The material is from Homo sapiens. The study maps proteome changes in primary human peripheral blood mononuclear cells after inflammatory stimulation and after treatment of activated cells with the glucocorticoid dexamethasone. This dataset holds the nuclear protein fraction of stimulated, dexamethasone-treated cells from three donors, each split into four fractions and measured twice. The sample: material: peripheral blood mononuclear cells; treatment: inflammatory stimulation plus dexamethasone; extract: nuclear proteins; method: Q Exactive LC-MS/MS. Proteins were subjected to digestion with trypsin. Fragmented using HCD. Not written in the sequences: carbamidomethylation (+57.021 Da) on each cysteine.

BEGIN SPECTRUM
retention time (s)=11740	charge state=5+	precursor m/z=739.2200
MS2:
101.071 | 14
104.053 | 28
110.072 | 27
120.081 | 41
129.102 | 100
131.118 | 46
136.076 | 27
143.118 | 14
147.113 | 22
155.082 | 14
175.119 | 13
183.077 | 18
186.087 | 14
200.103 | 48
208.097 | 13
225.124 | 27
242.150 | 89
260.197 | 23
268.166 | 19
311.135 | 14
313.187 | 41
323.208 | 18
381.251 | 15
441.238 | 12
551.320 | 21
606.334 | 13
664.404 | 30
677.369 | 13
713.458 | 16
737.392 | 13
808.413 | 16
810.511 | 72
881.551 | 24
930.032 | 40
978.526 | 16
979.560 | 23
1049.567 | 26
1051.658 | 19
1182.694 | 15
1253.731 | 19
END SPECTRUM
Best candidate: IQAQLALKPGLIGNAN[Deamidated]MVGLANLHAMGIAPPKVELK - 40%; or IQAQLALKPGLIGN[Deamidated]ANMVGLANLHAMGIAPPKVELK - 40%; or IQAQ[Deamidated]LALKPGLIGNANMVGLANLHAMGIAPPKVELK - 5%; or another sequence or form - 15%
Same sequence; the site is what is uncertain.
From protein: U4/U6 small nuclear ribonucleoprotein Prp3 (PRPF3, O43395) | Protein positions: 213-248 | Organism: Homo sapiens
What each peak is for the first candidate: immonium Q 101.071; immonium M 104.053; immonium H 110.072; y1-H2O 129.102; y1 147.113; int. PG 155.082; int. NA 186.087; int. QA 200.103; b2-NH3 225.124; b2 242.150; y2 260.197; int. PGL 268.166; b3 313.187; int. PPK 323.208; int. PGLI 381.251; int. PPKVE 551.320; int. PPKVEL 664.404; y6 713.458; y7 810.511; y8 881.551; y18++ 930.032; y19++ 979.560; y10 1051.658; y11 1182.694; y12 1253.731